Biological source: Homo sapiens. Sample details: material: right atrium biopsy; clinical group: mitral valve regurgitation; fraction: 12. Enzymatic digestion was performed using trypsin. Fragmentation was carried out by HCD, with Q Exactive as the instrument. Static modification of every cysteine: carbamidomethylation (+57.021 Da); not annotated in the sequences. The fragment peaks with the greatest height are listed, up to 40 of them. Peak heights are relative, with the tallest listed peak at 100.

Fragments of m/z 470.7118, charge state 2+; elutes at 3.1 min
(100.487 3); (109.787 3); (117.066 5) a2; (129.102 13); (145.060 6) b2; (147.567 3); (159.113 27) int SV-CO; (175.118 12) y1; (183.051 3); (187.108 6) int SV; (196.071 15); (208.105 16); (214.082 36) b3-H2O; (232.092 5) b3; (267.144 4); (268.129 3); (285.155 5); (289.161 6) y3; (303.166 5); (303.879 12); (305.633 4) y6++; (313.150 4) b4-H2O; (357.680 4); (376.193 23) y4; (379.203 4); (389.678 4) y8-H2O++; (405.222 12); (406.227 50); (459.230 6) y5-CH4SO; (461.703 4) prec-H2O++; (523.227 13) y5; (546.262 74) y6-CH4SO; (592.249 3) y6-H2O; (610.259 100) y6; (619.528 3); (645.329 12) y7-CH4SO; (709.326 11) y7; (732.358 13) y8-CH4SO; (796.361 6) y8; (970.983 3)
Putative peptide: GSSVSM[+15.9949]SGGR
Estimated probability: 0.99
Calculated monoisotopic mass: 939.4080 Da | Backbone bonds with an ion: 7 of 9 | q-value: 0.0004 | Protein: E3 ubiquitin-protein ligase TRIM63 (TRIM63, Q969Q1) | Residues: 63-72